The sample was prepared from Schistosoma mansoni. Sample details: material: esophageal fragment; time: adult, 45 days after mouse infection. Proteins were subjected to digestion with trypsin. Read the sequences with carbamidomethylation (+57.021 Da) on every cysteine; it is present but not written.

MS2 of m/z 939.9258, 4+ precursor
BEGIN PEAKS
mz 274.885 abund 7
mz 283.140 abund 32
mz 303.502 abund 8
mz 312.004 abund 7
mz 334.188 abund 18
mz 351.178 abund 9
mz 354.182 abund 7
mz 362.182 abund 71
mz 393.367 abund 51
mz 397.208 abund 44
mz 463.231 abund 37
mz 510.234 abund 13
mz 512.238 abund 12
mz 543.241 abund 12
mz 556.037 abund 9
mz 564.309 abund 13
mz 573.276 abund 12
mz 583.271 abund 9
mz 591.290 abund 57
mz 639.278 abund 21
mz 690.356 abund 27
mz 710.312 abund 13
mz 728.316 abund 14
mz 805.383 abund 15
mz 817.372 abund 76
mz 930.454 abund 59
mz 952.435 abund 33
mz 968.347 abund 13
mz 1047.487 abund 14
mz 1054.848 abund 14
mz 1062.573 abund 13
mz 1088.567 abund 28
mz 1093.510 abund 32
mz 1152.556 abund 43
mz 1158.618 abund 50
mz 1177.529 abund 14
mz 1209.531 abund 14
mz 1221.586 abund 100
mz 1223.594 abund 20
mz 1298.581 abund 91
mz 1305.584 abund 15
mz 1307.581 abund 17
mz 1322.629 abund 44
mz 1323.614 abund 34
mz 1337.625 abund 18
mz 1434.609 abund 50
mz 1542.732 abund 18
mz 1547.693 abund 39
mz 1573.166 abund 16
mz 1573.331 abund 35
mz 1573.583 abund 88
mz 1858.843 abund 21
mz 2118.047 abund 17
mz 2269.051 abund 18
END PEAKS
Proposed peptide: [Gln->pyro-Glu]-QLHTQVDQNEEEIHNVPSESHTGAYISFADYSK
Posterior probability: 0.90
Alternatives: none
Mods: cyclisation to pyroglutamate on the N-terminus; Precursor mass error: -6.2 ppm; Explained intensity: 48%; Cleavages seen: 17 of 32; From protein: Putative rhoptry associated membrane antigen (A0A3Q0KHA7); Residues: 373-405; Measured neutral mass: 3755.674 Da; Residues the ladder does not order: Q1-H3, Q8-N9, H14-H21, G23-A24, S27-F28, Y31-K33
Explained peaks:
ion	m/z
a3	334.188
int(HNV)	351.178
b3	362.182
y3	397.208
b4	463.231
y4	512.238
b5-H2O	573.276
y5	583.271
b5	591.290
b6	690.356
b7	805.383
y7	817.372
y8	930.454
b9	1047.487
y9	1093.510
b21-NH3++	1209.531
y11	1221.586
b11	1305.584
y12	1322.629
b12	1434.609
b13	1547.693